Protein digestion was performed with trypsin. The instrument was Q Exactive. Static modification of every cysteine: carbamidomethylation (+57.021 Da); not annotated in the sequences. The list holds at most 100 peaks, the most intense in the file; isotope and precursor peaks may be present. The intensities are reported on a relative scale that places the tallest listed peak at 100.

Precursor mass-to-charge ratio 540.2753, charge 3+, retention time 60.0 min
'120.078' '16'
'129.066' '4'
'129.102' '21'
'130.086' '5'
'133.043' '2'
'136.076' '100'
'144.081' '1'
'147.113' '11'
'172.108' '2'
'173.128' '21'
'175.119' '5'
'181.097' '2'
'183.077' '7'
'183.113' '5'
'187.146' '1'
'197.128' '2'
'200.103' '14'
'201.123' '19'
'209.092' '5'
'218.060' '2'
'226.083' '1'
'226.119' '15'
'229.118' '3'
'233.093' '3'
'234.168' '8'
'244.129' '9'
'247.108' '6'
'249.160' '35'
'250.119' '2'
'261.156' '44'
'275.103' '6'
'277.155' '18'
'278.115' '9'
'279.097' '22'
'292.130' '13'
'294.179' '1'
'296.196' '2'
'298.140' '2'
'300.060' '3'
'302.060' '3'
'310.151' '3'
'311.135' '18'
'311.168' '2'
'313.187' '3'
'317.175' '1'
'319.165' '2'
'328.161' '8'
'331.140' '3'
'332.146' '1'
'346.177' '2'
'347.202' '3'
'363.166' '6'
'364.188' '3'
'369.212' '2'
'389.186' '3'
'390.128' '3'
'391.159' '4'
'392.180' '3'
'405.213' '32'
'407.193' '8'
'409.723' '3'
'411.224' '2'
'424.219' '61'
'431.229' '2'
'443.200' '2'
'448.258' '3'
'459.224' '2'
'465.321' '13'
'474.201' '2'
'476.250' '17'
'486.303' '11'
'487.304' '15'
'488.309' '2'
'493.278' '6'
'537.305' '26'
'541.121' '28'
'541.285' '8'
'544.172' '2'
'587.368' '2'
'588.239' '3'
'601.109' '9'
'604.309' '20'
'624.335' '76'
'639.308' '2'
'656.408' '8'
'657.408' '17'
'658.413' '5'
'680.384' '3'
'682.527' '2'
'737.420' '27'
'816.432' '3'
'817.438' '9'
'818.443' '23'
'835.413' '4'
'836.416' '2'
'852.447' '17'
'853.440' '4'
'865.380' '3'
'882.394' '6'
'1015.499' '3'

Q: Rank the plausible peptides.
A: LYQAQYDLSIYNK
Confidence: 0.99

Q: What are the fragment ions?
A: imm. Y at 136.08 | y5 at 624.34 | y3 at 424.22 | y2 at 261.16 | a2 at 249.16 | b3 at 405.21 | y6 at 737.42 | y4 at 537.31 | YD internal at 279.10 | LS-CO internal at 173.13 | y1-H2O at 129.10 | b5 at 604.31 | LS internal at 201.12 | b2 at 277.16 | b4 at 476.25 | y7 at 852.45 | QA internal at 200.10 | YQ internal at 292.13 | y1 at 147.11 | YN internal at 278.12 | y2-NH3 at 244.13 | y3-NH3 at 407.19 | QAQ internal at 328.16 | YQA internal at 363.17 | b7 at 882.39 | y1-NH3 at 130.09 | LS-H2O internal at 183.11 | y7-NH3 at 835.41 | YDL internal at 392.18 | SIY internal at 364.19 | b7-NH3 at 865.38 | DL internal at 229.12 | a4 at 448.26 | b4-NH3 at 459.22 | QA-CO internal at 172.11 | SIY-H2O internal at 346.18 | y6++ at 369.21 | y7-NH3 13C at 836.42 | YN-CO internal at 250.12